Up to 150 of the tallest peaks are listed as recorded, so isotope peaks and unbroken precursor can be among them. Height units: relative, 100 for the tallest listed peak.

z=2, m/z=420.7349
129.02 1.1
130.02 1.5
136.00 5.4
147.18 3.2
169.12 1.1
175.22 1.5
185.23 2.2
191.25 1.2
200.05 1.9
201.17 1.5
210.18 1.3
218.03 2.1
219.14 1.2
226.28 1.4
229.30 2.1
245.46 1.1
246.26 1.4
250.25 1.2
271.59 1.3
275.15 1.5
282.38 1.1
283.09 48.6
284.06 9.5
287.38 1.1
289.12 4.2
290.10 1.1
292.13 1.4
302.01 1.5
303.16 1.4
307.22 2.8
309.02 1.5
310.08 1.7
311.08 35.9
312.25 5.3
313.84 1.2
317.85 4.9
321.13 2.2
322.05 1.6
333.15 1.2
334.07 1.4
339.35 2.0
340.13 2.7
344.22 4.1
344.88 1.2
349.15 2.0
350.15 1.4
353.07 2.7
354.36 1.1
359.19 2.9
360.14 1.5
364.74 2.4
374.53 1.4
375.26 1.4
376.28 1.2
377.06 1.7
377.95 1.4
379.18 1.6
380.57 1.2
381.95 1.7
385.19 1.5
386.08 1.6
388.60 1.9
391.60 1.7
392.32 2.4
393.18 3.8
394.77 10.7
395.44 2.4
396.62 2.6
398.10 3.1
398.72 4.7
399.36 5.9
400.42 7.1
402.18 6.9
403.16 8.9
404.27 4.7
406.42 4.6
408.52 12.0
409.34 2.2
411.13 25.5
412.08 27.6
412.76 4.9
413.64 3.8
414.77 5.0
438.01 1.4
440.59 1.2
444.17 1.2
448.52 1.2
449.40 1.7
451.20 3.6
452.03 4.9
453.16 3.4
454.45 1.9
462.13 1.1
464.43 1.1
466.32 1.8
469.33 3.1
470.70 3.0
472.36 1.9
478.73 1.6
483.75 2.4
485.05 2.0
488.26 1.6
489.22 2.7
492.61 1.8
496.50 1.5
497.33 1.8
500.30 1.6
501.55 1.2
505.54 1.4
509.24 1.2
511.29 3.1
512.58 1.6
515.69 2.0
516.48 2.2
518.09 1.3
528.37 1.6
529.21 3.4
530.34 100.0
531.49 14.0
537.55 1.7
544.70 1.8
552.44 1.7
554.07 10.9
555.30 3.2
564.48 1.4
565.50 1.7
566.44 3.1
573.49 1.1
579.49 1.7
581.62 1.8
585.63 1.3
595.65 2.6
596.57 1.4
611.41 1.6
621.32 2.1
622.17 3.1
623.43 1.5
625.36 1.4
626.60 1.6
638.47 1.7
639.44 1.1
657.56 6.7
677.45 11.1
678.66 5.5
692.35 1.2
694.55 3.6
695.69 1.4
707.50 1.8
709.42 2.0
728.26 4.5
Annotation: none made
Leading candidate: no confident match
Observed mass: 839.455 Da

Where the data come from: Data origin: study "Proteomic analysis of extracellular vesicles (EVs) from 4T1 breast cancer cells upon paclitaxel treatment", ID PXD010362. Derived from Mus musculus. The sample: strain: 4T1; material: extracellular vesicles; treatment: vehicle (cremophor); time: 72 h; medium: EV-depleted medium with 5% FBS. Instrument used: LTQ Orbitrap Elite. Fragment m/z values are accurate only to about 0.5.